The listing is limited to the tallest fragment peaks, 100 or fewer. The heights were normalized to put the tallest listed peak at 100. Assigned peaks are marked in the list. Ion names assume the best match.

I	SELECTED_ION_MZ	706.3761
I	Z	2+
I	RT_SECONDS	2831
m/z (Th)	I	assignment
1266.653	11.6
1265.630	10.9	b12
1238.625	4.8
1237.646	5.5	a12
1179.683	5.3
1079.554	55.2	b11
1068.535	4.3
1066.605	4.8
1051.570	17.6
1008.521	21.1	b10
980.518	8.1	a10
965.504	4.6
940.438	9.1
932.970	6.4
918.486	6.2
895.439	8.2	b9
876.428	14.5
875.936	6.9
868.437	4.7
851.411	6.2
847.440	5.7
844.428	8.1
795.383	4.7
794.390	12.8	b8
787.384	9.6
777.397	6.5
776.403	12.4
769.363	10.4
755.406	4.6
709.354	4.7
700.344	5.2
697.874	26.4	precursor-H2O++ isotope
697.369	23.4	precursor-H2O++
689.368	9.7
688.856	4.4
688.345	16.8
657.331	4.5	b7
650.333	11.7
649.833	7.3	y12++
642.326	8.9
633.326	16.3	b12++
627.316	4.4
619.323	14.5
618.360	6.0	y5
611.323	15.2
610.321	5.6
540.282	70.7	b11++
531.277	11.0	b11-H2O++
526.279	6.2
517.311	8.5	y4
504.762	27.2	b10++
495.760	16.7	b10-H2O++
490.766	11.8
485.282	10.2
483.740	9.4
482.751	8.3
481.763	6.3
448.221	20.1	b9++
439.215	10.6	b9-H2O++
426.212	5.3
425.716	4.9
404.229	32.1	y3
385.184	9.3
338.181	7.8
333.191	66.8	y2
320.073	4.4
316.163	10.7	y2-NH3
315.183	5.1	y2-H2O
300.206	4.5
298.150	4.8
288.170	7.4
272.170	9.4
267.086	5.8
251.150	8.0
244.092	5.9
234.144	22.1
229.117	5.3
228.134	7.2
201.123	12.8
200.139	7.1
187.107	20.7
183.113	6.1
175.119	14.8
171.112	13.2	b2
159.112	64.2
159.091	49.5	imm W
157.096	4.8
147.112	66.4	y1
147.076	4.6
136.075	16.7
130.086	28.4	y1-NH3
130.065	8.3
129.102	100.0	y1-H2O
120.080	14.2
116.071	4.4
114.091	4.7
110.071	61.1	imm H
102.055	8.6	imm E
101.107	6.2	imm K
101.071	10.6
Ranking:
- IGSGGREHTLAWK 99%
Error: +0.6 ppm
Intensity explained: 57%
Bond coverage: 8 of 12
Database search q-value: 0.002
Protein's organism: Homo sapiens

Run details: The biological source of the sample is Homo sapiens. Recorded for this sample: strain: HEK293; material: cell lysate; extract: GFP-Trap affinity pull-down. The enzyme used for digestion was trypsin. Spectra were acquired by HCD fragmentation; the instrument was Q Exactive HF-X.